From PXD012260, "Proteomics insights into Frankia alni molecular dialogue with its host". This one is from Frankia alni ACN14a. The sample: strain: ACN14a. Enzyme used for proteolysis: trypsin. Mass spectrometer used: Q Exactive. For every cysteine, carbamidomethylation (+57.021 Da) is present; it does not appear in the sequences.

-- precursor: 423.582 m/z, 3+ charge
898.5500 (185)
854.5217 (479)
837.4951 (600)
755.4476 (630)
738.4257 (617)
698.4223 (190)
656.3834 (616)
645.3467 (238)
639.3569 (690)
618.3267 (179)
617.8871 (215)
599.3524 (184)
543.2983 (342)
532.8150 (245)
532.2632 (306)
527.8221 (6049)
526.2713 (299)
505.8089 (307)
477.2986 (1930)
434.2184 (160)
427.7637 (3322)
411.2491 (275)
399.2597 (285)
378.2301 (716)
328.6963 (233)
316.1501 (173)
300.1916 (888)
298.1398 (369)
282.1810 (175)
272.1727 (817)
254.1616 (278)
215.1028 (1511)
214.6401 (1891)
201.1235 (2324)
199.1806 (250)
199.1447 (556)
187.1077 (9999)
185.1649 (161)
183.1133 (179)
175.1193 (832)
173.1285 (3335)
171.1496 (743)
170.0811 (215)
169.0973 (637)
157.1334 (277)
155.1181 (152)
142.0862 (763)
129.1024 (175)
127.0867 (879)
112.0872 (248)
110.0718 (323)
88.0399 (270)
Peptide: DVTVVVLDRPR (very high, 99%)
Formula: C55H97N17O17 | Explained intensity: 87% | From protein: Fructose-1,6-bisphosphatase (glpX, Q0RCQ6) | Neutral mass: 1267.724 Da
Assigned peaks: 88.0399: a1; 112.0872: Imm-R-NH3; 171.1496: VV-CO internal; 173.1285: VT-CO internal; 175.1193: y1; 183.1133: VT-H2O internal; 187.1077: a2; 199.1447: VV internal; 201.1235: VT internal; 214.6401: y3++; 215.1028: b2; 254.1616: y2-H2O; 272.1727: y2; 282.1810: VTV-H2O internal; 298.1398: b3-H2O; 300.1916: VTV internal; 316.1501: b3; 328.6963: y5++; 378.2301: y6++; 399.2597: VTVV internal; 411.2491: y3-NH3; 427.7637: y7++; 477.2986: y8++; 526.2713: y4-NH3; 527.8221: y9++; 543.2983: y4; 639.3569: y5-NH3; 656.3834: y5; 738.4257: y6-NH3; 755.4476: y6; 837.4951: y7-NH3; 854.5217: y7